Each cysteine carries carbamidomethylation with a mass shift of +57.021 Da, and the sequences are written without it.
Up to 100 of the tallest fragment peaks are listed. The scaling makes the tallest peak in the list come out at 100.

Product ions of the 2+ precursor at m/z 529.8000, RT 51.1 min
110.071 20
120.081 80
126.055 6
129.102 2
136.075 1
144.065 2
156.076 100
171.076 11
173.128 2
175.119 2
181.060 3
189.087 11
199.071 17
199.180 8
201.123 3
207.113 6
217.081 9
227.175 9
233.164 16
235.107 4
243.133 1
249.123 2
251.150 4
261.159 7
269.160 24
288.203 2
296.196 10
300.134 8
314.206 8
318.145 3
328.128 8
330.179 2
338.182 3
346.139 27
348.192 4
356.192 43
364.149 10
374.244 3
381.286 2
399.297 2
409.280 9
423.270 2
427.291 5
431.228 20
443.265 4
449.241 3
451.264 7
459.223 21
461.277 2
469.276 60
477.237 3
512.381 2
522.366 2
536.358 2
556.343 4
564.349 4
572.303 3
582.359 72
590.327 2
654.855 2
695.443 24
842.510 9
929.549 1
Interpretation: ESFLLLSLH (0.99)
Formula: C50H79N11O14 | Precursor error: +4.4 ppm | Backbone bonds with an ion: 8 of 8 | Observed mass: 1057.585 Da | Stretches of unproven order: none
Ions assigned: y1 156.076; immonium F 120.081; y5 582.359; y4 469.276; y3 356.192; b3-H2O 346.139; y2 269.160; y6 695.443; b4-H2O 459.223; immonium H 110.071; b2-H2O 199.071; internal FL-CO 233.164; a2 189.087; b3 364.149; internal LLS-H2O 296.196; internal LL 227.175; y7 842.510; b2 217.081; internal LLS 314.206; internal LL-CO 199.180; y4-H2O 451.264; internal FL 261.159; internal SF-CO 207.113; internal LLLS 427.291; internal SF 235.107; y2-H2O 251.150; y5-H2O 564.349; internal SFL 348.192; b4 477.237; internal LS 201.123; y3-H2O 338.182; b5-H2O 572.303; internal FLL 374.244; a4 449.241; internal LS-CO 173.128; internal SFL-H2O 330.179; internal SFLL 461.277; y8 929.549

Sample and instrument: This sample is of Homo sapiens origin. Fragmentation was done with HCD.